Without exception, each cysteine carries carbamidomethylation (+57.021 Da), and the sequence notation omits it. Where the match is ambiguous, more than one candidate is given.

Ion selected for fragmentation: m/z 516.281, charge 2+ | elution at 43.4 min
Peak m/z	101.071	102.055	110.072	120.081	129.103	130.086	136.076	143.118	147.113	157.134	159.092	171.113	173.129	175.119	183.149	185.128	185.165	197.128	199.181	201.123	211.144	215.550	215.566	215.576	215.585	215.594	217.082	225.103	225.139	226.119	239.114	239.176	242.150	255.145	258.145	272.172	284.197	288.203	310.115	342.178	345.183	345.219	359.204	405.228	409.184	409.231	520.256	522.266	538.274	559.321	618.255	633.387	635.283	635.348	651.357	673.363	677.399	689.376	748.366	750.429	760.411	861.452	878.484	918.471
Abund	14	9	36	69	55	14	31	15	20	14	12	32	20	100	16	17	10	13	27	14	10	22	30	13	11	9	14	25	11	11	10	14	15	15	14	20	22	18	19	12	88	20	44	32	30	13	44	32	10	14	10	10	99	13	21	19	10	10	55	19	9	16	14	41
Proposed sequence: IGLIN(deam)DMVR, very high
PTMs: deamidation on N5; Formula: C44H78N12O14S; Share of listed intensity explained: 31%; Bonds covered: 7 of 8; Precursor neutral mass: 1030.547 Da
Peak labels:
| m/z | ion |
|---|---|
| 175.119 | y1 |
| 635.283 | y5 |
| 748.366 | y6 |
| 520.256 | y4 |
| 918.471 | y8 |
| 405.228 | y3 |
| 171.113 | b2 |
| 284.197 | b3 |
| 861.452 | y7 |
| 143.118 | a2 |
| 618.255 | y5-NH3 |

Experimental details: Proteolytic enzyme: trypsin. Precursors were fragmented using HCD.